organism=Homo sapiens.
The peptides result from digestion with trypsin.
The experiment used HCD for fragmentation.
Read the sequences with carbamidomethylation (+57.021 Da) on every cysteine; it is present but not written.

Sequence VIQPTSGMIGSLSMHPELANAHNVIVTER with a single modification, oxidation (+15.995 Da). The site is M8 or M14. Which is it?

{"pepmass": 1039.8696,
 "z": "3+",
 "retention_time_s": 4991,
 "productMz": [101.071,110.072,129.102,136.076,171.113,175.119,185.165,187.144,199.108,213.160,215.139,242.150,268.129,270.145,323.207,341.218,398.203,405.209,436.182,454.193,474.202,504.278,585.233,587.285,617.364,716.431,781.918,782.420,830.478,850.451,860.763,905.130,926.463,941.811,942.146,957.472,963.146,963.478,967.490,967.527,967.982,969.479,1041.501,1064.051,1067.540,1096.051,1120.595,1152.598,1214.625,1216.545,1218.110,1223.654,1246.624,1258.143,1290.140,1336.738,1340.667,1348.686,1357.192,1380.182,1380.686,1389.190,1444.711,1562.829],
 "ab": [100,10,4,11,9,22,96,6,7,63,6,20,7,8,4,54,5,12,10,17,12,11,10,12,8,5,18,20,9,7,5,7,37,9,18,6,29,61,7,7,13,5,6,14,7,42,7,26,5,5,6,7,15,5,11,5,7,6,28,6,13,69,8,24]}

Answer: M14 (VIQPTSGMIGSLSM[Oxidation]HPELANAHNVIVTER). It is M14, and not M8, that fits y17^2+ at 967.490 and y20^2+ at 1096.051.

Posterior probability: 0.99
Annotated peaks:
175.12: y1
405.21: y3
504.28: y4
617.36: y5
716.43: y6
830.48: y7
967.53: y8
1223.65: y11
1336.74: y12
1562.83: y14
781.92: y14^2+
850.45: y15^2+
967.49: y17^2+
1067.54: y19^2+
1096.05: y20^2+
1218.11: y22^2+
1246.62: y23^2+
1290.14: y24^2+
1340.67: y25^2+
1389.19: y26^2+
926.46: y26^3+
213.16: b2
341.22: b3
1357.19: b26^2+
1064.05: y20-64^2+
1214.63: y23-64^2+
1258.14: y24-64^2+
1380.18: y26-18^2+
1380.69: y26-17^2+
1444.71: y27-17^2+
323.21: b3-18
1348.69: b26-17^2+
185.17: a2
171.11: IG internal
199.11: PT internal
242.15: IQ internal
474.20: PTSGM internal
587.29: PTSGMI internal
101.07: imm Q
110.07: imm H
782.42: y14^2+ isotope